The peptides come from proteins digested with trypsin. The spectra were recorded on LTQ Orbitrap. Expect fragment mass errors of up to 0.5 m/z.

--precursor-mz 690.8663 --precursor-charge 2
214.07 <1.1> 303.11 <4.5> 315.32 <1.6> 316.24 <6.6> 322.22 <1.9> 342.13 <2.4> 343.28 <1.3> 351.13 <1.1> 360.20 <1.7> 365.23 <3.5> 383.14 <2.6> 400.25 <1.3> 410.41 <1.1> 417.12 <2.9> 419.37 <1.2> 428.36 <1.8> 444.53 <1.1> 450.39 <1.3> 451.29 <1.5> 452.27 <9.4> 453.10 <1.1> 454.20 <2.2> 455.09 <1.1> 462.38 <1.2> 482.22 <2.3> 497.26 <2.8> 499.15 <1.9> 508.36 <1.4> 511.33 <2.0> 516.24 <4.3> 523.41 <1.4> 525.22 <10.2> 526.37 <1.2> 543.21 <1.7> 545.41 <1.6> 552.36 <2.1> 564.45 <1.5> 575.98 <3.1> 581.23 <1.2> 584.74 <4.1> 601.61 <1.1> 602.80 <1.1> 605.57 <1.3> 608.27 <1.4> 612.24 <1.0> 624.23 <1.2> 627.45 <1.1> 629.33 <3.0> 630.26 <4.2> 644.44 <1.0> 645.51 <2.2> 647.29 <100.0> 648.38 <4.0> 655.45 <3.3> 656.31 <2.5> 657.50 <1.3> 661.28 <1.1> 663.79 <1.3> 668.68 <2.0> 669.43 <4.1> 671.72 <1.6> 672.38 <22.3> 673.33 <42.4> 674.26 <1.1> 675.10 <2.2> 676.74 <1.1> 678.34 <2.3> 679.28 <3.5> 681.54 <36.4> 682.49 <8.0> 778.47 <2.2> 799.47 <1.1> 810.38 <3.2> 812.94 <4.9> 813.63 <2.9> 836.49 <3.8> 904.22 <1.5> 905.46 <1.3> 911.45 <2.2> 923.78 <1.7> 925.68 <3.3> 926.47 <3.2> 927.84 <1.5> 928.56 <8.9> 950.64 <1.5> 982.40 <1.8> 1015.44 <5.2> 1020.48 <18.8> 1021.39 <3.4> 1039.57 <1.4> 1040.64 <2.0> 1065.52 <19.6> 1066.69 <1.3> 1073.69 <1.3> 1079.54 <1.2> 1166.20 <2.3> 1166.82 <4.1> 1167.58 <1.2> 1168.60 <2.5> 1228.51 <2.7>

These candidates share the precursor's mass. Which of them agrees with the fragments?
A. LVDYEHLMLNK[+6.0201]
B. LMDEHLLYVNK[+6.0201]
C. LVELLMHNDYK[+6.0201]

Choice C, LVELLMHNDYK[+6.0201].

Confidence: 0.99
Fragment annotation: {"y2": 316.24, "b3": 342.13, "p-H2O²⁺": 681.54, "b7": 836.49, "b9": 1065.52, "b9+i": 1066.69, "y9": 1168.60, "b10": 1228.51}